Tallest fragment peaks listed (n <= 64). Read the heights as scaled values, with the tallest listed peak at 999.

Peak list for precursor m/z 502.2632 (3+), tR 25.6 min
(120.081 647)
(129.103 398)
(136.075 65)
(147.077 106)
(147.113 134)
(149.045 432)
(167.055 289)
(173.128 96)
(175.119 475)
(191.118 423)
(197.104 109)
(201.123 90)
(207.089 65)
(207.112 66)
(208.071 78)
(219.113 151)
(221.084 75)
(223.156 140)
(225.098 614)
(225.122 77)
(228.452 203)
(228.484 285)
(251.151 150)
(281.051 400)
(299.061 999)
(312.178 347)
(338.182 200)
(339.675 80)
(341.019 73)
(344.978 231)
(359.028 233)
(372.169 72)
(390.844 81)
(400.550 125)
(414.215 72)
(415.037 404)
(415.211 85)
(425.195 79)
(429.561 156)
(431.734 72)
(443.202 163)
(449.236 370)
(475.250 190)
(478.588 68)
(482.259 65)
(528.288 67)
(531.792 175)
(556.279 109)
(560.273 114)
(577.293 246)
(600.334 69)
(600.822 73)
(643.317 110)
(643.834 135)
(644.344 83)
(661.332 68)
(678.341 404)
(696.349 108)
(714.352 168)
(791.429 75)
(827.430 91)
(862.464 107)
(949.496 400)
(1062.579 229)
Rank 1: AFSHISALTQHHR (prob. 99%)
Modified residues: none
Formula: C66H101N23O18
Calculated monoisotopic mass: 1503.7695 Da
Mass error: -1.1 ppm
Bonds covered: 11 of 12
Source protein: Zinc finger protein 883 (ZNF883, P0CG24)
Protein's organism: Homo sapiens
Observed mass: 1503.768 Da
Explained peaks:
120.081	imm. F
173.128	internal IS-CO
175.119	y1
191.118	a2
197.104	internal SH-CO
201.123	internal IS
207.089	internal SH-H2O
219.113	b2
223.156	internal HI-CO
225.098	internal SH
225.122	y3^2+
251.151	internal HI
312.178	y2
338.182	internal SHI
339.675	y5^2+
400.550	y10^3+
415.211	a4
425.195	b4-H2O
429.561	y11^3+
431.734	y7^2+
443.202	b4
449.236	y3
475.250	y8^2+
531.792	y9^2+
560.273	y4-NH3
577.293	y4
643.317	b6
643.834	y11^2+
678.341	y5
696.349	b7-H2O
714.352	b7
791.429	y6
827.430	b8
862.464	y7
949.496	y8
1062.579	y9

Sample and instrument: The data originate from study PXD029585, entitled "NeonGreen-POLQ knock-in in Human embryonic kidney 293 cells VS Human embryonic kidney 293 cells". The sample analysed here came from Homo sapiens. Conditions of this sample: strain: HEK-293T; material: nuclear extract; extract: mNeonGreen-Trap immunoprecipitation. Enzyme: trypsin. Acquired on Orbitrap Exploris 480 with HCD.